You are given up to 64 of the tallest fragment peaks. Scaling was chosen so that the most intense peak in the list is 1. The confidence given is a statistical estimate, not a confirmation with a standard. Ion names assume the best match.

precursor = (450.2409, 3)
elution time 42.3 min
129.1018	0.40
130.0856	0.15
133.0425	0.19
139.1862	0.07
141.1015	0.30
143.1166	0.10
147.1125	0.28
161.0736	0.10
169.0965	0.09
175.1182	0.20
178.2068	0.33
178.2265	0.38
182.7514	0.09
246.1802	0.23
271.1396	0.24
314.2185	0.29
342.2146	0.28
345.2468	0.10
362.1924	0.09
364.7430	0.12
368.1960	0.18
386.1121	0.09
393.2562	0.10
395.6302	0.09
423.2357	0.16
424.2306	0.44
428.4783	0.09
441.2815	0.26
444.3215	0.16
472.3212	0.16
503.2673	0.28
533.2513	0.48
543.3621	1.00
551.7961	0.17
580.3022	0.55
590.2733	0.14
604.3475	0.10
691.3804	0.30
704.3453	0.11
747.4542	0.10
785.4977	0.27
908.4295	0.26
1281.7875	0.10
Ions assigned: 129.1018: y_1-H2O | 130.0856: y_1-NH3 | 133.0425: immonium C(cam) | 147.1125: y_1 | 246.1802: y_2 | 314.2185: a_2 | 342.2146: b_2 | 345.2468: y_3 | 441.2815: b_3 | 444.3215: y_4 | 604.3475: y_5 | 691.3804: y_6 | 908.4295: y_8
Candidate peptides:
1. K(gg)VVGC(cam)SC(cam)VVVK - 99%
Formula: C56H101N17O17S2; Error: +0.4 ppm; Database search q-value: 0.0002; Source protein: Small ribosomal subunit protein eS12 (RPS12, P25398); Location: 102-112; Protein's organism: Homo sapiens; Order not fixed by the main ion series: K1-V2, G4-C5

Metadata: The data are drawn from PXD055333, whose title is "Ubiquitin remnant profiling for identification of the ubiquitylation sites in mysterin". The biological material was derived from Homo sapiens. Recorded for this sample: strain: HEK293T; material: cells; extract: K-ε-GG ubiquitin remnant peptide enrichment. The protein sample was treated with trypsin for digestion. Fragment spectra were generated by HCD and measured on Orbitrap Fusion Lumos.